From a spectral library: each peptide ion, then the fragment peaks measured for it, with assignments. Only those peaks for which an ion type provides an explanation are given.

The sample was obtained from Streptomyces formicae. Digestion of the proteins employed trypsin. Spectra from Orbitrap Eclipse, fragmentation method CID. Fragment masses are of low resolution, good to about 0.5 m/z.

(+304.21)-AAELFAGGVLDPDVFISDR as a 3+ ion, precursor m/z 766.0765
1349.75(79) b11 iso1
1348.72(115) b11
1176.53(425) y10
1063.43(532) y9
1021.49(100) b8
960.42(50) b16++
949.48(365) y8 iso1
948.48(488) y8
908.56(56) b6 iso1
907.50(133) b6
904.47(316) b15++
836.49(86) b5
830.48(106) b14++
730.85(78) y14++
695.37(132) y13++
637.32(177) y5
620.28(107) y5-NH3
617.39(546) b10++
560.81(999) b9++
511.29(480) b8++
490.21(79) y4
474.75(79) y8++
377.17(130) y3
Probability correct: 0.99